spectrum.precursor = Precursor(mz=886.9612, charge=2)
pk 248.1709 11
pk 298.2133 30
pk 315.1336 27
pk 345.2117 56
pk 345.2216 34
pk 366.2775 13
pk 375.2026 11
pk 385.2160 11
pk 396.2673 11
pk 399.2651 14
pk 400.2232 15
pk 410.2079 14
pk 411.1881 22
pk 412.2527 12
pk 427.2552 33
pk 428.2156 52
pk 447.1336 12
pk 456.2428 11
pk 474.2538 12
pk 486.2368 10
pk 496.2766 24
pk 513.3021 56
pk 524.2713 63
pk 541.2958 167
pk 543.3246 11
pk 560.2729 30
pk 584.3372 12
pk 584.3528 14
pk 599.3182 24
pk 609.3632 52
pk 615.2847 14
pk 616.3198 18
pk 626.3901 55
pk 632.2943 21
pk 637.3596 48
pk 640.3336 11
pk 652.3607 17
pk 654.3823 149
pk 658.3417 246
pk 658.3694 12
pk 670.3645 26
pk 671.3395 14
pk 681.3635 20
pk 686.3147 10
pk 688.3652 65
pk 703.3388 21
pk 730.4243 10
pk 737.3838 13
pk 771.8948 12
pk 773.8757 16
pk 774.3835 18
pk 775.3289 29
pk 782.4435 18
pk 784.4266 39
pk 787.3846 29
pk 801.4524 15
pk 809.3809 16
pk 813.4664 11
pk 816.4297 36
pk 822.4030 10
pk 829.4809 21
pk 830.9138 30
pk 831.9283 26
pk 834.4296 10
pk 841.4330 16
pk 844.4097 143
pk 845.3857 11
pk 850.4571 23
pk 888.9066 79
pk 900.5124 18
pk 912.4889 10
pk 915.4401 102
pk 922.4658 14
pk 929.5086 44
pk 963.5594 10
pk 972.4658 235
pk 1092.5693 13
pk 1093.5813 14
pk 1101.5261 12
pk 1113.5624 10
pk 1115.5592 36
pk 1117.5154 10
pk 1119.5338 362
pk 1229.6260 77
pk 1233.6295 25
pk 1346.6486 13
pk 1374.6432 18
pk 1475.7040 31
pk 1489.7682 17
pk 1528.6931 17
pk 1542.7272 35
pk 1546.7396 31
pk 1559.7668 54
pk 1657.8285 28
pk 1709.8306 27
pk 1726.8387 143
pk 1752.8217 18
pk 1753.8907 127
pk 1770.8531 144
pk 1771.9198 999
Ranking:
1) ILAENIFGAGEPSEPTK (confident)
Modifications: none; Molecular formula: C79H125N19O27; Theoretical neutral mass: 1771.8992 Da; Precursor mass error: +4.9 ppm; Intensity explained: 44%; Backbone bonds with an ion: 12 of 16; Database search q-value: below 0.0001; Precursor neutral mass: 1771.908 Da
Peaks accounted for:
- b3, 298.2133
- y3, 345.2117
- NIF internal, 375.2026
- PSEP internal, 411.1881
- b4, 427.2552
- LAEN internal, 428.2156
- y4-H2O, 456.2428
- y4, 474.2538
- a5, 513.3021
- b5-NH3, 524.2713
- b5, 541.2958
- y11^2, 560.2729
- a6, 626.3901
- b6-NH3, 637.3596
- y6-H2O, 640.3336
- b6, 654.3823
- y6, 658.3417
- y15^2, 773.8757
- y15^2 iso1, 774.3835
- b7-NH3, 784.4266
- y7, 787.3846
- b7, 801.4524
- y8, 844.4097
- b9-NH3, 912.4889
- y9, 915.4401
- b9, 929.5086
- y10, 972.4658
- y11-H2O, 1101.5261
- y11, 1119.5338
- y13, 1346.6486
- y14, 1475.7040
- y15, 1546.7396
Probably co-isolated: LVQMAHGLLDEYNLR (2+, m/z 886.46): y6 809.3809, b8 850.4571, y7 922.4658, y9 1092.5693, y10 1229.6260, y13 1559.7668

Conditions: The sample was obtained from Adineta vaga. Conditions of this sample: material: whole animal soluble protein extract. The protease here was trypsin. For these measurements the instrument was timsTOF Pro.